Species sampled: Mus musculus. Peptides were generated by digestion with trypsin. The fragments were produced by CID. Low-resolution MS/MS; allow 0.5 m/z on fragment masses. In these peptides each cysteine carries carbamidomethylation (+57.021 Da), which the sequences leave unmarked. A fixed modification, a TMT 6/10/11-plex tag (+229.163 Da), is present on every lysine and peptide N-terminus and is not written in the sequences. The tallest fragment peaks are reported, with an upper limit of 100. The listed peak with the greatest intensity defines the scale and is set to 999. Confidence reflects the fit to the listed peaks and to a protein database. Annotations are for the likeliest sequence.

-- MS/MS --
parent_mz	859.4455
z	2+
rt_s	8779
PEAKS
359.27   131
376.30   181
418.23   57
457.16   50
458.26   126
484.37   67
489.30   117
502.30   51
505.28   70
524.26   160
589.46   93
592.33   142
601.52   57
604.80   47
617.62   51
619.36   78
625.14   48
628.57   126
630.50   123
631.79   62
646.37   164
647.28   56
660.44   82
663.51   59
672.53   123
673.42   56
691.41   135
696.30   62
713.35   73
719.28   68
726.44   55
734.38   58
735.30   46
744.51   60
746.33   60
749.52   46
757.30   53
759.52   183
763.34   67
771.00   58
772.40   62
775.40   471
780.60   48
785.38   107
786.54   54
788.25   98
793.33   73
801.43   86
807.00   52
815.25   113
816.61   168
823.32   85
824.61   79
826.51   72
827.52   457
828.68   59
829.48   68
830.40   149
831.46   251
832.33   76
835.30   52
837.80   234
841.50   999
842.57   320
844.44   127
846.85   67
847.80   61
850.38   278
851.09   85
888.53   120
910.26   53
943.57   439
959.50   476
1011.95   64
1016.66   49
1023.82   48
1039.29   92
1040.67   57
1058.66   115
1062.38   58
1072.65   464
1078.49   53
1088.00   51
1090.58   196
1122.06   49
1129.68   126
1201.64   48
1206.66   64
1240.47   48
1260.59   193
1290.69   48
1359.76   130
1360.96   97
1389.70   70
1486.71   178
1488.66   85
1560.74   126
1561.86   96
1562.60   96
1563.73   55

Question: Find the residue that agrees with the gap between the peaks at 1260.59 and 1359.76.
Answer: The gap amounts to 99.17; the matching residue is valine (V) at residue mass 99.07.

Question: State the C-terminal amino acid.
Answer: R (arginine).

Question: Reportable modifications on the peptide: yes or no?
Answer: No, none.

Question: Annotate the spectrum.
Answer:
y4: 418.23
y6: 646.37
y7: 759.52
y8: 830.40
y9: 943.57
y10: 1058.66
y11: 1129.68
y12: 1260.59
y13: 1359.76
b1: 359.27
b2: 458.26
b3: 589.46
b4: 660.44
b5: 775.40
b6: 888.53
b7: 959.50
b8: 1072.65
b12: 1486.71
y10-H2O: 1040.67
prec-H2O 2+: 850.38
y6 M+1: 647.28
y13 M+1: 1360.96

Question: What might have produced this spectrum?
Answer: EVMADLALPMADGR
Certainty: very high